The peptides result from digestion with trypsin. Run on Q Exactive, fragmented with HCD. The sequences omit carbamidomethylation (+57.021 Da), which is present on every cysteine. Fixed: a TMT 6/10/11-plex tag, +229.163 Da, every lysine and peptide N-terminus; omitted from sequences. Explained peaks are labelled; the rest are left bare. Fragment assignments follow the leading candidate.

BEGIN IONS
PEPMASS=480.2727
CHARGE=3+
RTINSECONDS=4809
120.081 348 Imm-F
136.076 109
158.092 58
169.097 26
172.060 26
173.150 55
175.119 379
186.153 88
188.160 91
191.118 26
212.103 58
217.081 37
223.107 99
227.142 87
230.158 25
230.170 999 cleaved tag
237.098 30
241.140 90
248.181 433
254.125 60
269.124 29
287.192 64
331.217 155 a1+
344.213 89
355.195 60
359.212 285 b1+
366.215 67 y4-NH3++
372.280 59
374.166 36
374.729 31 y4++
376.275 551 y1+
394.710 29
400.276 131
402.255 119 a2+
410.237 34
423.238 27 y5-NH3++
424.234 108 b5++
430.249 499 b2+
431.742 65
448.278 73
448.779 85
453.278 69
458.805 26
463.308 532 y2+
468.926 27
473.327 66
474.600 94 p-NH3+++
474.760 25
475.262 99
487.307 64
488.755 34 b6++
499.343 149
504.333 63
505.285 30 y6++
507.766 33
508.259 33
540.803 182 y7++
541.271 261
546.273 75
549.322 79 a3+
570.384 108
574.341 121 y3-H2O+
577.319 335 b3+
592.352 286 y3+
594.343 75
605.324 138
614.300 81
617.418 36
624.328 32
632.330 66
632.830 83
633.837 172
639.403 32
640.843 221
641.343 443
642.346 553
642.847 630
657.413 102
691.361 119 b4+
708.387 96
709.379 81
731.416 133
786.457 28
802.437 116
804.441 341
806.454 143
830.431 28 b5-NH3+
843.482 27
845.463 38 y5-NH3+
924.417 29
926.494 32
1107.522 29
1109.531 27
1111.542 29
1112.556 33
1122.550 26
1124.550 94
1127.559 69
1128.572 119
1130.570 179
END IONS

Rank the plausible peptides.
- EAFNRESK | very strong, 99%